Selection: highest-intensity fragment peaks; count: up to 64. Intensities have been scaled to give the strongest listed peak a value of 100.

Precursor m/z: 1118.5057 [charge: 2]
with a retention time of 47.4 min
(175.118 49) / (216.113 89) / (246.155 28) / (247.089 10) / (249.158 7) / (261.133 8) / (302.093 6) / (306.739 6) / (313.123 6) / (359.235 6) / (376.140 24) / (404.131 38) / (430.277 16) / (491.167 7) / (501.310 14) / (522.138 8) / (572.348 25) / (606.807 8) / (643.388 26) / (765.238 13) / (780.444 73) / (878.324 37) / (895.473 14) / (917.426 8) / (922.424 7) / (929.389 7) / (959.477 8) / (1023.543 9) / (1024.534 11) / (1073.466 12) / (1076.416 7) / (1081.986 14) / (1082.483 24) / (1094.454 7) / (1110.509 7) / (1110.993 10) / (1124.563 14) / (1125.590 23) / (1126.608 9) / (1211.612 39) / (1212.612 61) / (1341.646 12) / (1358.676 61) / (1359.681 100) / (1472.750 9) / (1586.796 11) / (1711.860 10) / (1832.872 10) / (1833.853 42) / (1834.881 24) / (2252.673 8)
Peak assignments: 175.118 y1, 246.155 y2, 359.235 y3, 430.277 y4, 501.310 y5, 572.348 y6, 643.388 y7, 780.444 y8, 895.473 y9, 1023.543 y10, 1124.563 y11, 1211.612 y12, 1358.676 y13, 1832.872 y17, 404.131 b2, 491.167 b3, 765.238 b5, 878.324 b6, 1341.646 y13-NH3, 216.113 a1, 376.140 a2, 522.138 internal C[Carbamidomethyl]SC[Carbamidomethyl]N, 1359.681 y13 13C
Possible sequences:
  [Carbamidomethyl]-WC[Carbamidomethyl]SC[Carbamidomethyl]NIFSTQDHAAAAIAR (prob. 0.90)
Chemical formula: C94H142N30O30S2; Monoisotopic mass: 2234.9950 Da; Explained intensity: 66%; Bond coverage: 16 of 18; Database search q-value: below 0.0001; From protein: Adenosylhomocysteinase (PHATRDRAFT_18319, B7FT14); Location: 75-93; Measured neutral mass: 2234.997 Da

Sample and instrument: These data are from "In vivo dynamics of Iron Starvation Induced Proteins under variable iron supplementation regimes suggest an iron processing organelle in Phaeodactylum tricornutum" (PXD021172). Sample: Phaeodactylum tricornutum. Experimental condition: material: cells. Proteolytic enzyme: trypsin. Instrument of acquisition: Q Exactive Plus.